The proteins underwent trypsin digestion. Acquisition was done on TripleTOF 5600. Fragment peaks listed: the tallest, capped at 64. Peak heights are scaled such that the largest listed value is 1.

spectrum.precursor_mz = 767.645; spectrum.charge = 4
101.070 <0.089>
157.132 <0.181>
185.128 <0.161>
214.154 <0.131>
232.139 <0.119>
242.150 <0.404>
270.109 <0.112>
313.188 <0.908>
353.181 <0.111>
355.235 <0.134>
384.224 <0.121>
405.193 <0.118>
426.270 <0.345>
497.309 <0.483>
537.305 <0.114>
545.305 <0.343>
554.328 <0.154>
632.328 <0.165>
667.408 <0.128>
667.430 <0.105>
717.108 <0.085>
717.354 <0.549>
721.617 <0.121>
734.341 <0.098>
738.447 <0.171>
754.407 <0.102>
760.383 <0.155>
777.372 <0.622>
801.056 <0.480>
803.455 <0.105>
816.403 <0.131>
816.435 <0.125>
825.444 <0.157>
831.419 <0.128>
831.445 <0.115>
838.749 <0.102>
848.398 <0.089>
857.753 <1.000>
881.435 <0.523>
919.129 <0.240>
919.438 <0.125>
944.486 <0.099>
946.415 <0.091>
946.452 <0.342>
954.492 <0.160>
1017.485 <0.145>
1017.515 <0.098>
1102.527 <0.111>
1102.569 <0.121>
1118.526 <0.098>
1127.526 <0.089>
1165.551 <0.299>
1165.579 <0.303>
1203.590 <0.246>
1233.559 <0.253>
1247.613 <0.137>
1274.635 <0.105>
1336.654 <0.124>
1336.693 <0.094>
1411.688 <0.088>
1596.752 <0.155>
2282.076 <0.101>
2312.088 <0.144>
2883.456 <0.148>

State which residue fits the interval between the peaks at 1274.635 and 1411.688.
Measured gap 137.053 versus residue mass 137.059: a match to histidine (H).

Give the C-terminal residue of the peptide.
R, that is, arginine.

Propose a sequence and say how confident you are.
AIQLAGLAPGDIDHVNAHATGTQVGDLAEGR
Certainty: high, 99%

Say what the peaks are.
101.070	Imm-Q
157.132	a2
185.128	b2
232.139	y2
270.109	int PGD
313.188	b3
426.270	b4
497.309	b5
537.305	b6-NH3
545.305	y5
554.328	b6
667.408	b7
717.354	y7
721.617	y29++++
738.447	b8
777.372	y23+++
801.056	y24+++
816.435	y8
838.749	y25+++
857.753	y26+++
881.435	y27+++
919.129	y28+++
944.486	y9
1102.569	y11
1165.551	y23++
1203.590	y12
1274.635	y13
1411.688	y14
1596.752	y16
2312.088	y23-H2O
2883.456	y29
Probably co-isolated: QLIAEQAAEIDTADAQNLEEK/3 at m/z 767.38, with b2 242.150, b3 355.235, y3 405.193, y5 632.328, b7 754.407, y6 760.383, b8 825.444, y7 831.419, y8 946.452, b9 954.492, y9 1017.485, y10 1118.526, y11 1233.559